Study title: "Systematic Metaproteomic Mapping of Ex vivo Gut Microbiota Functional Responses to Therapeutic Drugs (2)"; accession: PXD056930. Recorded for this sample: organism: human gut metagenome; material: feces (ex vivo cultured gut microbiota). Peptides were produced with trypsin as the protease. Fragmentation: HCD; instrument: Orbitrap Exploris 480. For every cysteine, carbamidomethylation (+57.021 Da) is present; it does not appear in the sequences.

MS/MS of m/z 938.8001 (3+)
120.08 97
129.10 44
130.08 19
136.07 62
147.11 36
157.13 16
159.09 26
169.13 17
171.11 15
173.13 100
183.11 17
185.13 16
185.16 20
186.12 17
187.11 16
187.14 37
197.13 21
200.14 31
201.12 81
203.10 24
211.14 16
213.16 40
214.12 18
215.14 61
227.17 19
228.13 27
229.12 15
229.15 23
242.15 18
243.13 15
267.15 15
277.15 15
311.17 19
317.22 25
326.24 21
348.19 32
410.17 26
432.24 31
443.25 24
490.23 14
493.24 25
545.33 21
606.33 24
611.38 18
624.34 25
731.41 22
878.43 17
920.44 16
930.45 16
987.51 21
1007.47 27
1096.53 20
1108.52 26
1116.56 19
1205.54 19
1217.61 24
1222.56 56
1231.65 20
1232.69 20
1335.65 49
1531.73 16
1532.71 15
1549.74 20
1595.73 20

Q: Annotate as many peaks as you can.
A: y1 (147.11), y3 (317.22), y4 (432.24), y5 (545.33), y6 (731.41), y8 (987.51), y9 (1116.56), y10 (1217.61), y14 (1595.73), b2 (201.12), b3 (348.19), b8 (920.44), b9 (1007.47), y1-18 (129.10), y1-17 (130.08), y14-64 (1531.73), b2-18 (183.11), a2 (173.13), int. PVN (311.17), int. FFD (410.17), imm. F (120.08), imm. W (159.09)

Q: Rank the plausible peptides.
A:
  TVFFDPVNSLVSGSM(ox)TEQQWIDGIK - 90%